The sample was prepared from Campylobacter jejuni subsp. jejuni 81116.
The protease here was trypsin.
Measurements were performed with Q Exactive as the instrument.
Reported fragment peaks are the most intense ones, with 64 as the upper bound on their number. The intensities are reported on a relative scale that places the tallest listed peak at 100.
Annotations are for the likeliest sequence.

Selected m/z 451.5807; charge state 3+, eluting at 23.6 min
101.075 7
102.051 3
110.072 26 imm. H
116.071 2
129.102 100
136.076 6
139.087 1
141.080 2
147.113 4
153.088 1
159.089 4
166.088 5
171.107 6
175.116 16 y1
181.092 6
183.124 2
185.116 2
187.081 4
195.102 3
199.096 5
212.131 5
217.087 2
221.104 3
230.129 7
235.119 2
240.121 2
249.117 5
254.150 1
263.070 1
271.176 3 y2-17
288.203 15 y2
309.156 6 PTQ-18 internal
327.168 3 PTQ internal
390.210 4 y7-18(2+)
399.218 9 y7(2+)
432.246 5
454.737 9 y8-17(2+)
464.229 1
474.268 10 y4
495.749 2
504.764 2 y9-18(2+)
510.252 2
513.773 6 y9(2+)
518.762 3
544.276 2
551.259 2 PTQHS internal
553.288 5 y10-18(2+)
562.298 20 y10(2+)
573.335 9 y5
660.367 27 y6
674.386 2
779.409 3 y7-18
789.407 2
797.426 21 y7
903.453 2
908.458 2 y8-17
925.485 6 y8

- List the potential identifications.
  TKPTQHSVGELR [almost certain]

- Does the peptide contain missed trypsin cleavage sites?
  No.

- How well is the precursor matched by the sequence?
  The mass error is -0.4 ppm, as the calculated m/z is 451.5809.

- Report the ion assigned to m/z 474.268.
  That peak, m/z 474.268, is y4: the last 4 residues (GELR), charge 1+.

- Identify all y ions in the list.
  y1, y2, y4, y5, y6, y7, y8, y9 and y10.